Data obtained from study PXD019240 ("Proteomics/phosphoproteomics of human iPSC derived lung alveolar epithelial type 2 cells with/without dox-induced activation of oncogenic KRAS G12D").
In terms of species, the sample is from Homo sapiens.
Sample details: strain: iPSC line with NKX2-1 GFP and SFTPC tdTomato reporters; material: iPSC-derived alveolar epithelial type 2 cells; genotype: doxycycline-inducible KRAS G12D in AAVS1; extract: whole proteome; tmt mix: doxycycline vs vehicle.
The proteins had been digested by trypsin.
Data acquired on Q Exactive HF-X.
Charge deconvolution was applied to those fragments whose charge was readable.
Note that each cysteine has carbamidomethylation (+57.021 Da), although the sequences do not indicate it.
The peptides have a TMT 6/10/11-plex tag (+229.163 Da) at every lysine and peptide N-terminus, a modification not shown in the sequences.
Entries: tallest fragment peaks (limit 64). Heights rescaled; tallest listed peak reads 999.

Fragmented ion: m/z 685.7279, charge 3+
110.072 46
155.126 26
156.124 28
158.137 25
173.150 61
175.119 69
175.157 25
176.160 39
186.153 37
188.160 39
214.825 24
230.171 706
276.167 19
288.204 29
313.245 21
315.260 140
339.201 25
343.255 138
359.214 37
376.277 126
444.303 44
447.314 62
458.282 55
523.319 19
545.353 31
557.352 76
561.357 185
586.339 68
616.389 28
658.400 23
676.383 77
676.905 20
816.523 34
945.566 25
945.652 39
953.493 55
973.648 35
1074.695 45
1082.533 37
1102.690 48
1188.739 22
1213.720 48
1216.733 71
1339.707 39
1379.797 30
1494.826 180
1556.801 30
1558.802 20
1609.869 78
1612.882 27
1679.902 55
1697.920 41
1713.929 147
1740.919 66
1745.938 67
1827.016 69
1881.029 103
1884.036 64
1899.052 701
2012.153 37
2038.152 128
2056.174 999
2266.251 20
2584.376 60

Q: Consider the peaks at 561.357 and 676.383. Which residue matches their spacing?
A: Measured gap 115.026 versus residue mass 115.027: a match to aspartate (D).

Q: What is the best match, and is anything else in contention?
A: {"ITTAKENYDNAK": "99%"}

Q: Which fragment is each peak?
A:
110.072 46 [?]
155.126 26 [?]
156.124 28 [?]
158.137 25 [?]
173.150 61 [?]
175.119 69 [?]
175.157 25 [?]
176.160 39 [?]
186.153 37 [?]
188.160 39 [?]
214.825 24 [?]
230.171 706 [intact tag]
276.167 19 [?]
288.204 29 [?]
313.245 21 [?]
315.260 140 [a1]
339.201 25 [?]
343.255 138 [b1]
359.214 37 [?]
376.277 126 [y1]
444.303 44 [b2]
447.314 62 [y2]
458.282 55 [?]
523.319 19 [?]
545.353 31 [b3]
557.352 76 [?]
561.357 185 [y3]
586.339 68 [?]
616.389 28 [b4]
658.400 23 [?]
676.383 77 [y4]
676.905 20 [?]
816.523 34 [?]
945.566 25 [?]
945.652 39 [a5]
953.493 55 [y6]
973.648 35 [b5]
1074.695 45 [a6]
1082.533 37 [y7]
1102.690 48 [b6]
1188.739 22 [a7]
1213.720 48 [?]
1216.733 71 [b7]
1339.707 39 [?]
1379.797 30 [b8]
1494.826 180 [b9]
1556.801 30 [?]
1558.802 20 [?]
1609.869 78 [?]
1612.882 27 [?]
1679.902 55 [b11]
1697.920 41 [?]
1713.929 147 [?]
1740.919 66 [?]
1745.938 67 [?]
1827.016 69 [?]
1881.029 103 [?]
1884.036 64 [?]
1899.052 701 [?]
2012.153 37 [?]
2038.152 128 [?]
2056.174 999 [?]
2266.251 20 [?]
2584.376 60 [?]

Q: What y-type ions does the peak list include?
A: y1, y2, y3, y4, y6 and y7.